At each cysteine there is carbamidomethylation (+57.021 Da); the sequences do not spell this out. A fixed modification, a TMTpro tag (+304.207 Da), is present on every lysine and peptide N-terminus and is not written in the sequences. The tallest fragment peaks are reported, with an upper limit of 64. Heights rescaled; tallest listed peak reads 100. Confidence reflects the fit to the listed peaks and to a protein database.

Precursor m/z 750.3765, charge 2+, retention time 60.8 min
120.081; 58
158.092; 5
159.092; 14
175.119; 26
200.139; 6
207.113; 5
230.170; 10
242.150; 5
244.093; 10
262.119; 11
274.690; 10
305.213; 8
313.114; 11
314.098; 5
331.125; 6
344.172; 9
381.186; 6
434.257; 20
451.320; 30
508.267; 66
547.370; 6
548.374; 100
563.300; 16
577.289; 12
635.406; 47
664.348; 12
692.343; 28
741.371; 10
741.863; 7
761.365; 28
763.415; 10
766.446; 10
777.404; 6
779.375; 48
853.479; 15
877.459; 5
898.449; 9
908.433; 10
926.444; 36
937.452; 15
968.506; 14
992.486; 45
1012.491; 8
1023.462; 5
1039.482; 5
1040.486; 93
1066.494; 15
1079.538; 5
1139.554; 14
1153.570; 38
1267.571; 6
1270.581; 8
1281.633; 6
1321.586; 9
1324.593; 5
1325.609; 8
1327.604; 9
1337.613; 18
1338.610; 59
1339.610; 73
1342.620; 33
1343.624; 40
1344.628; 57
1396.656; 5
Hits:
#1 EETVNDFWR [99%]
Mods: only the fixed ones
Molecular formula: C61[13C]7H99N15[15N]2O21
Calculated monoisotopic mass: 1498.7377 Da
Matched intensity: 27%
Bond coverage: 8 of 8
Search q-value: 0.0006
Neutral mass: 1498.738 Da
Peak labels: imm F 120.081; y1-NH3 158.092; imm W 159.092; y1 175.119; tag ion 305.213; y2-NH3 344.172; b1 434.257; y3 508.267; b2 563.300; b3 664.348; precursor-H2O 2+ 741.371; precursor-NH3 2+ 741.863; b4 763.415; b5 877.459; y7 937.452; b6 992.486; y8 1066.494; b7 1139.554

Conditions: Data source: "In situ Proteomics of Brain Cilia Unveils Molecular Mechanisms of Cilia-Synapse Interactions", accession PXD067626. The sample material stems from Mus musculus. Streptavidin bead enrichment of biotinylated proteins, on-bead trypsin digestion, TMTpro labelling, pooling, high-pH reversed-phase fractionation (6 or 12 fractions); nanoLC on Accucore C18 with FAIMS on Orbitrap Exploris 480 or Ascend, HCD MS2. Sample details: extract: streptavidin-enriched biotinylated proteins; fraction: fraction 3. Proteins were subjected to digestion with trypsin. Note that fragmentation was by HCD.